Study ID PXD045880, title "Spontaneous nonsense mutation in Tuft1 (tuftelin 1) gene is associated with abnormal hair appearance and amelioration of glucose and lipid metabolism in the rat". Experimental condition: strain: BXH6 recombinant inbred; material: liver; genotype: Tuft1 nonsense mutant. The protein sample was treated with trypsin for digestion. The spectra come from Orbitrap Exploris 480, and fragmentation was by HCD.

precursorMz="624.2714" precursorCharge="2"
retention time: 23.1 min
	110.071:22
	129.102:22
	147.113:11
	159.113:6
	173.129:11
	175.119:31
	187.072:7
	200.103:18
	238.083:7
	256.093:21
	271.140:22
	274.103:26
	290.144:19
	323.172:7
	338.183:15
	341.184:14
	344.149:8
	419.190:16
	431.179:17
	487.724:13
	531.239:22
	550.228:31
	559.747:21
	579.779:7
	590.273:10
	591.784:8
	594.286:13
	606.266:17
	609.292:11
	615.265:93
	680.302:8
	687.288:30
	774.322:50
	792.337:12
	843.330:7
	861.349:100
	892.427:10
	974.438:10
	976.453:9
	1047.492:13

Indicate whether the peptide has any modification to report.
No, nothing to report.

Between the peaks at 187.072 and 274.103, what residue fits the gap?
The observed gap, 87.031, agrees with the residue mass of serine (S), 87.032.

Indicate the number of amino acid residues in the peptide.
Peptide length = 11 residues.

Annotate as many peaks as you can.
110.071 Imm-H; 175.119 y1; 187.072 b2; 256.093 b3-H2O; 274.103 b3; 290.144 y2; 344.149 y5²⁺; 419.190 y3; 431.179 y7²⁺; 487.724 y8²⁺; 531.239 y9²⁺; 550.228 y4; 559.747 y10²⁺; 615.265 prec-H2O²⁺; 680.302 b7-H2O; 687.288 y5; 774.322 y6; 843.330 y7-H2O; 861.349 y7; 974.438 y8

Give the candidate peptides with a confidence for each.
EGSISSHMEDR
Chance of being right: 99%

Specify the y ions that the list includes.
y1, y2, y3, y4, y5, y6, y7, y8, y9 and y10.

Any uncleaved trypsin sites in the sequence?
No missed cleavages.